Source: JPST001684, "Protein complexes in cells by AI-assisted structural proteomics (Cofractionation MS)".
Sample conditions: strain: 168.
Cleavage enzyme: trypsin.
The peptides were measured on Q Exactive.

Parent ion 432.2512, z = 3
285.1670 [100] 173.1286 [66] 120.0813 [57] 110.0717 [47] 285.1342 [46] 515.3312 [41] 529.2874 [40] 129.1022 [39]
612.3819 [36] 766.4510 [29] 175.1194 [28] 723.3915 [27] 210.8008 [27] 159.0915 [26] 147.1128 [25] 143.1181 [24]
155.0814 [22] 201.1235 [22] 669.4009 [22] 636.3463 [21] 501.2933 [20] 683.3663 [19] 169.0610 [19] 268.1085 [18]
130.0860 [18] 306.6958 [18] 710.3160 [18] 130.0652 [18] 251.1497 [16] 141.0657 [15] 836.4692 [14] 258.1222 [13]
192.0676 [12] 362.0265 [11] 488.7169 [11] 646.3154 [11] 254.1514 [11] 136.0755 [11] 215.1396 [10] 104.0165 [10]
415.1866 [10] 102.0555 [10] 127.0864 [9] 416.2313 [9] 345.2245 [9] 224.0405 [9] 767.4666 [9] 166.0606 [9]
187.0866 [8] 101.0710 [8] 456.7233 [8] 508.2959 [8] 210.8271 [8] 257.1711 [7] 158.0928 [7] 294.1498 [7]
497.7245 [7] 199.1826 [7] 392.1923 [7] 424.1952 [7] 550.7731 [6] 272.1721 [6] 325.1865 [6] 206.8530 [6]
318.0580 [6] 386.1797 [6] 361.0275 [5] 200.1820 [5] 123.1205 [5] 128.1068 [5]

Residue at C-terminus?
Arginine (R).

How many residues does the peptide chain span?
The peptide has 12 residues.

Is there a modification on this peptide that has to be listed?
Nope.

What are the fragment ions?
285.1670 [b2]; 120.0813 [F immonium]; 515.3312 [y5]; 529.2874 [b4]; 612.3819 [y6]; 766.4510 [y8]; 175.1194 [y1]; 669.4009 [y7]; 501.2933 [a4]; 683.3663 [b6]; 306.6958 [y6 2+]; 345.2245 [y3]; 101.0710 [Q immonium]; 257.1711 [a2]; 158.0928 [y1-NH3]; 325.1865 [int GPGL]

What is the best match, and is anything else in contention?
RQPFPGPGLGIR
Estimated probability: 99%

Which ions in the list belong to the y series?
y1, y3, y5, y6, y7 and y8.

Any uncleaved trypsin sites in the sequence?
The count is 1, after R1.

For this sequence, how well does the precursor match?
From the calculated m/z, 432.2508, an error of +0.9 ppm follows.